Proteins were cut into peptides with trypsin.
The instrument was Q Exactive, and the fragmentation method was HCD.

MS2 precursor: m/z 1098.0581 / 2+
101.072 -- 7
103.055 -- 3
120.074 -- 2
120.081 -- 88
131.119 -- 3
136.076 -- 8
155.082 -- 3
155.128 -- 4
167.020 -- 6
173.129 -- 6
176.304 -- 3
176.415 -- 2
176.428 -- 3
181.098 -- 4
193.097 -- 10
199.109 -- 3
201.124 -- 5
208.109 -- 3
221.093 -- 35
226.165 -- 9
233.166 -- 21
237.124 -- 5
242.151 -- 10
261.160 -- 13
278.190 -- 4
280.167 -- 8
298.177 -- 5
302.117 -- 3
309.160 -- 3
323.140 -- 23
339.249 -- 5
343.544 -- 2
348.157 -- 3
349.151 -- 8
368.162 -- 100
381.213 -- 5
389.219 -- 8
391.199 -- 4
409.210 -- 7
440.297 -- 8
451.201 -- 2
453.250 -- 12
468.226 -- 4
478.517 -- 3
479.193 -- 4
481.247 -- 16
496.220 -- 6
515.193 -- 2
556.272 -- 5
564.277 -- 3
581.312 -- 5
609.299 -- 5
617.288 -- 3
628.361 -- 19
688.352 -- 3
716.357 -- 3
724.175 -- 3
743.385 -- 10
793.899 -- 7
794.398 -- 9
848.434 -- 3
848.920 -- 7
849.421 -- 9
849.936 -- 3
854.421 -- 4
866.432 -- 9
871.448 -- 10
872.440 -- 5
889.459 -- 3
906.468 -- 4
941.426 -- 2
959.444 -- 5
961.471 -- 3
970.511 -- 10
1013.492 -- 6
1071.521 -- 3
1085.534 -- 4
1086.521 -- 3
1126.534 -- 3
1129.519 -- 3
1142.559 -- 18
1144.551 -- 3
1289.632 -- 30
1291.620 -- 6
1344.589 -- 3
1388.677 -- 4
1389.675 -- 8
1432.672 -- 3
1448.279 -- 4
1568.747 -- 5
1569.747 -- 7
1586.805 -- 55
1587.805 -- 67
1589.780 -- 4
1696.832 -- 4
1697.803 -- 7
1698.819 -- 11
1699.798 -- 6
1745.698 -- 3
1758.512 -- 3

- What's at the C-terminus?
  K, lysine.

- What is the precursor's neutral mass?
  The expression (m/z − 1.00728) × 2 evaluates to 2194.102 Da.

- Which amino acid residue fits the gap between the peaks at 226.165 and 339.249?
  Gap: 113.084 | Match: leucine or isoleucine (L/I) | Residue mass: 113.084

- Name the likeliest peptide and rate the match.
  #1 GYFIQPTVFGDVQDGMTIAK[Label:13C(6)15N(2)]: high

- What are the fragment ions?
  - 101.072: imm(Q)
- 120.081: imm(F)
- 136.076: imm(Y)
- 155.128: y1
- 173.129: internal-TV-CO
- 181.098: internal-PT-H2O
- 193.097: a2
- 199.109: internal-PT
- 201.124: internal-TV
- 221.093: b2
- 226.165: y2
- 233.166: internal-FI-CO
- 242.151: internal-IQ
- 261.160: internal-FI
- 280.167: internal-PTV-H2O
- 298.177: internal-PTV
- 339.249: y3
- 368.162: b3
- 389.219: internal-FIQ
- 440.297: y4
- 453.250: a4
- 481.247: b4
- 581.312: a5
- 609.299: b5
- 628.361: y6
- 688.352: b6-H2O
- 743.385: y7
- 793.899: y15++
- 794.398: y15++ M+1
- 848.920: y16-H2O++
- 849.421: y16-NH3++
- 854.421: y8-NH3
- 871.448: y8
- 889.459: b8-NH3
- 906.468: b8
- 970.511: y9
- 1085.534: y10
- 1142.559: y11
- 1289.632: y12
- 1388.677: y13
- 1569.747: y15-NH3
- 1586.805: y15
- 1587.805: y15 M+1
- 1696.832: y16-H2O

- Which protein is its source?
  Aldehyde dehydrogenase, mitochondrial (ALDH2, P05091), residues 395 to 414.

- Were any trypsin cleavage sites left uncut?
  Count: 0.

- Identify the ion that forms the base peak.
  m/z 368.162 represents b3, namely the first 3 residues (GYF), charge 1+.

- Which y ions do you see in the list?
  y1, y2, y3, y4, y6, y7, y8, y9, y10, y11, y12, y13 and y15.